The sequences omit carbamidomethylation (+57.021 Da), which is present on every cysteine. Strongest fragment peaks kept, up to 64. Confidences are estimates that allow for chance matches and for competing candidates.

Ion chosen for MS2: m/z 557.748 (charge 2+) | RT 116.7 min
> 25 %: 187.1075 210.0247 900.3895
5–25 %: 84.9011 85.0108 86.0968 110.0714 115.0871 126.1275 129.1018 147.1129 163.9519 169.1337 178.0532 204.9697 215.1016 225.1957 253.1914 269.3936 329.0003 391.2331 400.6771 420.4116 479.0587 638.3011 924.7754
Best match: DVDFCSLMK
Certainty: confident
Chemical formula: C47H75N11O16S2 | Matched intensity: 43% | Neutral mass: 1113.481 Da | Order not shown by the fragments: D1-V2, D3-F4, C5-S6, L7-M8
Peaks accounted for: 86.10 immonium L/I, 129.10 y1-H2O, 147.11 y1, 187.11 a2, 215.10 b2, 391.23 y3, 638.30 y5, 900.39 y7

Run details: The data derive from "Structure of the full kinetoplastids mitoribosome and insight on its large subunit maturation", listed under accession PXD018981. Species listed for the study: Leishmania tarentolae and Trypanosoma cruzi cruzi. Proteins were digested with trypsin. MS used: Q Exactive.